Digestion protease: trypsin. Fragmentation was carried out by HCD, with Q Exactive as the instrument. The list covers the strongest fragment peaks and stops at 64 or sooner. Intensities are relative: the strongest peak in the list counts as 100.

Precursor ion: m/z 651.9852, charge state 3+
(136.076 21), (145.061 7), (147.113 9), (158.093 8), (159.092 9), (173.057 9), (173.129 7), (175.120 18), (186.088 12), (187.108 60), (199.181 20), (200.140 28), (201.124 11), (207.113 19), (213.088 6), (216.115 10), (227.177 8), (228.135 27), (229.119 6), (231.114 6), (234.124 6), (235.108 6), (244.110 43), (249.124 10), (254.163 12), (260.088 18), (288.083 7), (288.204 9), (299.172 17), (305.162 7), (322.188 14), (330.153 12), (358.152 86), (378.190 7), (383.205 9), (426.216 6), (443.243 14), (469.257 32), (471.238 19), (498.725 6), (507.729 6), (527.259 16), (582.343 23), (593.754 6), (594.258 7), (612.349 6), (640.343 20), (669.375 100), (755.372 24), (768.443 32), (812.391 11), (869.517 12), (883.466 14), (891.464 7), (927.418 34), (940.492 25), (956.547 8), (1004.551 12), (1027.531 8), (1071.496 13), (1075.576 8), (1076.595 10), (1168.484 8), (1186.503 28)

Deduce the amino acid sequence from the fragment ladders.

A neutral mass of 1952.934 Da follows from the precursor at m/z 651.9852 with charge 3+.

In the y series, reading runs from the C-terminus and begins at water plus a proton (19.018):
y1 175.120: +156.102 = R
y2 322.188: +147.068 = F
y3 469.257: +147.069 = F
y4 582.343: +113.086 = L/I
y5 669.375: +87.032 = S
y6 768.443: +99.068 = V
y7 883.466: +115.023 = D
y8 940.492: +57.026 = G
y9 1027.531: +87.039 = S
Last y ion to whole peptide (MH+): 926.41 = a stretch of undetermined residues

The b series is read from the N-terminus and starts from a proton (1.007):
b2 254.163: +253.156 = a gap, perhaps P + R
b3 383.205: +129.042 = E
b5 527.259: +144.054 = a gap, perhaps G + S
b6 640.343: +113.084 = L/I
b7 755.372: +115.029 = D
b8 812.391: +57.019 = G
b9 927.418: +115.027 = D
b? 1186.503: +259.085 = a gap, perhaps C(+57.02) + V, or M + Q

The steps fix {253.156}E{144.054}LDGDSGDVSLFFR, where a mass stands for residues that they leave open. L stands for leucine or isoleucine, which have the same mass.

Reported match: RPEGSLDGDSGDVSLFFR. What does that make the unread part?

The gap of 253.156 is RP, calculated 253.154.
The gap of 144.054 is GS, calculated 144.053.
Calculated mass 1952.923 Da; observed 1952.934 Da.

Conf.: 0.99
Fragment annotation: 145.061 int(GS), 158.093 y1-17, 173.057 int(DG), 173.129 int(SL-28), 175.120 y1, 187.108 int(VS), 201.124 int(SL), 229.119 int(LD), 254.163 b2, 260.088 int(GDS), 288.083 int(DGD), 305.162 y2-17, 322.188 y2, 378.190 b7^2, 383.205 b3, 469.257 y3, 498.725 b10-18^2, 507.729 b10^2, 527.259 b5, 582.343 y4, 593.754 b12^2, 594.258 b12^2 13C, 612.349 a6, 640.343 b6, 669.375 y5, 755.372 b7, 768.443 y6, 812.391 b8, 883.466 y7, 927.418 b9, 940.492 y8, 1027.531 y9, 1168.484 b12-18, 1186.503 b12